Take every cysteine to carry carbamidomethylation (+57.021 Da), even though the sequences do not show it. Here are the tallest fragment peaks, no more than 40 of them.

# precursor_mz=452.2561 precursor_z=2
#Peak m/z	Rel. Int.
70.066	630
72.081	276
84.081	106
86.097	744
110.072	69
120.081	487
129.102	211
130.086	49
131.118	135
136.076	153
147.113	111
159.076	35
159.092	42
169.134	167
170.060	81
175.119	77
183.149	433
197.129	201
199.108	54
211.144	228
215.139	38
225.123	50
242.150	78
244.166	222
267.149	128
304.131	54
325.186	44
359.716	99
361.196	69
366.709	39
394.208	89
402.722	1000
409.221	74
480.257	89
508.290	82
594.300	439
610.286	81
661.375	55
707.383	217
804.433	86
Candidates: {"VPLNASFR": "99%"}
Elemental formula: C41H66N12O11 | Calculated monoisotopic mass: 902.4974 Da | Precursor mass error: +0.3 ppm | Matched intensity: 73% | From protein: Nuclear migration protein nudC (PSYICH_LOCUS6751, A0A9P0CSQ3) | Organism: Psylliodes chrysocephalus | Measured neutral mass: 902.498 Da | Order not shown by the fragments: S6-F7
Peak labels: 402.722: y7(2+) | 86.097: Imm-L/I | 70.066: Imm-P | 120.081: Imm-F | 594.300: y5 | 183.149: int. PL-CO | 72.081: Imm-V | 211.144: int. PL | 707.383: y6 | 197.129: b2 | 169.134: a2 | 394.208: y7-NH3(2+) | 480.257: y4 | 804.433: y7 | 175.119: y1 | 409.221: y3 | 325.186: int. PLN | 159.076: int. AS

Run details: Sample organism: Psylliodes chrysocephalus. Sample details: material: whole body, adult females (pool of 4). Enzymatic digestion was performed using trypsin. The mass spectrometer used was Q Exactive, with HCD as the fragmentation method.